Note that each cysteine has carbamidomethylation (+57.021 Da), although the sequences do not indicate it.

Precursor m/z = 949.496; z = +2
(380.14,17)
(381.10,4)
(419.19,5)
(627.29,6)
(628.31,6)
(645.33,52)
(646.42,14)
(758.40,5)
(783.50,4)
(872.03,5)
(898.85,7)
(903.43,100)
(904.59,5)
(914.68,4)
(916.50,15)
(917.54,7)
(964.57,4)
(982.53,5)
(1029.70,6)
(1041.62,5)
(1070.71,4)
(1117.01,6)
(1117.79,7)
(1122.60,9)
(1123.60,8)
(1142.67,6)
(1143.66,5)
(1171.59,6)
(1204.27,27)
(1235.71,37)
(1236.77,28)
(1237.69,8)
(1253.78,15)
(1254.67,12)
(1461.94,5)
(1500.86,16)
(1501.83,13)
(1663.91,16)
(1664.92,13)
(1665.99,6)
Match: HPYTWALISAIPEGTNK - 0.99
Modifications: none
Formula: C88H132N22O25
Backbone bonds with an ion: 8 of 16
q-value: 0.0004
Observed mass: 1896.977 Da
Order not fixed by the main ion series: H1-P2, T4-A6, S9-A10, P12-E13, G14-K17
Ions assigned: {"380.14": "b(3)-H2O", "381.10": "b(3)-H2O isotope", "419.19": "y(4)", "645.33": "y(6)", "646.42": "y(6) isotope", "758.40": "y(7)", "872.03": "y(16)-H2O^2+", "916.50": "y(9)", "917.54": "y(9) isotope", "964.57": "b(8)-H2O", "982.53": "b(8)", "1029.70": "y(10)", "1041.62": "a(9)", "1122.60": "b(10)-H2O", "1142.67": "y(11)", "1143.66": "y(11) isotope", "1235.71": "b(11)-H2O", "1236.77": "b(11)-H2O isotope", "1253.78": "b(11)", "1254.67": "b(11) isotope", "1461.94": "b(13)-H2O", "1500.86": "y(14)", "1501.83": "y(14) isotope", "1663.91": "y(15)", "1664.92": "y(15) isotope"}

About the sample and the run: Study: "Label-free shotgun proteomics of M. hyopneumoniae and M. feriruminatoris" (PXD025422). The study covers Mesomycoplasma hyopneumoniae 232 and Mycoplasma feriruminatoris. Washed cell pellets lysed in urea or SDS (FASP) buffer, reduced, alkylated, digested with Lys-C then trypsin, C18 desalted; nanoLC C18 120 min gradient on LTQ-Orbitrap Velos Pro, positive DDA top-20 CID. Conditions of this sample: strain: 232; material: cells; medium: Hayflick medium without glucose with 0.5% sodium pyruvate; time: 48 h growth. The protein sample was treated with trypsin for digestion. Mass spectrometer: LTQ Orbitrap Velos. Fragmentation method: CID. Fragments were measured at unit resolution, so match them within 0.5 m/z.